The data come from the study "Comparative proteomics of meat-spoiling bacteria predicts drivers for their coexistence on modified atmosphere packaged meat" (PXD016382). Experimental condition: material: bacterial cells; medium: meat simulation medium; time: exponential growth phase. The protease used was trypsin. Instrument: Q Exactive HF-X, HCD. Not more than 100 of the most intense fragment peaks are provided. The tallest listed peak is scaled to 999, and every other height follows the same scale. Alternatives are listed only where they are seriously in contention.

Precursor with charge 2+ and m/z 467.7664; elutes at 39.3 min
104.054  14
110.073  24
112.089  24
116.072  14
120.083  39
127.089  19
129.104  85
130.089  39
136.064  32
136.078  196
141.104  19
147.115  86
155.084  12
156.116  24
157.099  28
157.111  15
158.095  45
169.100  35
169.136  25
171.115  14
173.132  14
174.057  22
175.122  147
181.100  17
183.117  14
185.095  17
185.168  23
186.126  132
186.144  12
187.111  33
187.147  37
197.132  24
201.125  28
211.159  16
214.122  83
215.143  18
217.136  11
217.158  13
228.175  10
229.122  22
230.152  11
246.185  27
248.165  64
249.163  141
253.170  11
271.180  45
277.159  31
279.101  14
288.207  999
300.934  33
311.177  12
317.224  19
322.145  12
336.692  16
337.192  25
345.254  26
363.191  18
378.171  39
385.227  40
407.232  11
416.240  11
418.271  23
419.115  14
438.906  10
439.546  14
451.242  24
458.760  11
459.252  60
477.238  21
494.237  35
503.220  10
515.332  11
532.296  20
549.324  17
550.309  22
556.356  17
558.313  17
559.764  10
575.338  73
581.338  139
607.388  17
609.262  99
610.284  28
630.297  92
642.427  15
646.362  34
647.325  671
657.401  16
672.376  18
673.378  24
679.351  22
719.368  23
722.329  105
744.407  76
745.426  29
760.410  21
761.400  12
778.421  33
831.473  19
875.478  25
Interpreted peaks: 175.122 is y1 +R; 288.207 is y2 +L; 550.309 is y4 +FD; 679.351 is y5 +E; 778.421 is y6 +V; 385.227 is b3 +RVE; 532.296 is b4 +F; 647.325 is b5 +D; 760.410 is b6 +L; 157.111 is y1-H2O; 158.095 is y1-NH3; 271.180 is y2-NH3; 761.400 is y6-NH3; 630.297 is b5-NH3; 458.760 is precursor-H2O 2+; 459.252 is precursor-NH3 2+; 201.125 is int. VE-CO; 229.122 is int. VE; 112.089 is Imm-R-NH3; 120.083 is Imm-F
Rank 1: RVEFDLR 0.99
Mods: none
Molecular formula: C41H67N13O12
Calculated monoisotopic mass: 933.5032 Da
Cleavages seen: 6 of 6
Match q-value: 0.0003
Protein: DNA gyrase subunit A (gyrA, A0A2X0Q2P5)
Organism: Brochothrix thermosphacta
Order not shown by the fragments: none